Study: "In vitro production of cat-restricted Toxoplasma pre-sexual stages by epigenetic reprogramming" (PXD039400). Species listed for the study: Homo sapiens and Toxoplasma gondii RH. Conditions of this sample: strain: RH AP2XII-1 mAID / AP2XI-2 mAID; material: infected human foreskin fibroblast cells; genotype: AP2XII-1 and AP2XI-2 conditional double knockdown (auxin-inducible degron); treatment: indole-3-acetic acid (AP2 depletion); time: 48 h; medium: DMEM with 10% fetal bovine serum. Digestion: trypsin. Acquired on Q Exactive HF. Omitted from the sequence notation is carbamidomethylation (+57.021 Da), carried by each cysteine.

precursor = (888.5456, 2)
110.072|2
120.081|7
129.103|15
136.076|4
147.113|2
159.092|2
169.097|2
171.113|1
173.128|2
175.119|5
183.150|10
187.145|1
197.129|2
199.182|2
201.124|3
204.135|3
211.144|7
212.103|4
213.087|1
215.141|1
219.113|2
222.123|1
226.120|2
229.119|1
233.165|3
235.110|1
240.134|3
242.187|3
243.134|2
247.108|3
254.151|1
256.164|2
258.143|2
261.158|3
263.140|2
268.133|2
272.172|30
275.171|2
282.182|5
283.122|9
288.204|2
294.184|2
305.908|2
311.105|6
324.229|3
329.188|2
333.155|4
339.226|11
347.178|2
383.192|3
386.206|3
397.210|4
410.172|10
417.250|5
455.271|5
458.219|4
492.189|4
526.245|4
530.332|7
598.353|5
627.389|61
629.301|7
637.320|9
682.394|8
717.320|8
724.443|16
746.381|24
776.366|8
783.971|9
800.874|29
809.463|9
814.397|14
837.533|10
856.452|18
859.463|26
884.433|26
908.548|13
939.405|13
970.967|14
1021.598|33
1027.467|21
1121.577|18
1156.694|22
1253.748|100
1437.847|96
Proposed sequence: PLKPSPPFLGLVLAAAGK
Confidence in the match: very strong, 99%
Other possibilities: none found
Modifications: none | Matched intensity: 40% | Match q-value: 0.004 | Protein: CTP synthase (BN1205_105030, B6KVB6) | Protein's organism: Toxoplasma gondii
Assigned peaks: 147.113 = y1; 204.135 = y2; 275.171 = y3; 417.250 = y5; 530.332 = y6; 1156.694 = y12; 1253.748 = y13; 627.389 = y13++; 1437.847 = y15; 211.144 = b2; 129.103 = y1-H2O; 258.143 = y3-NH3; 329.188 = y4-NH3; 183.150 = a2; 256.164 = int LAA; 120.081 = imm(F)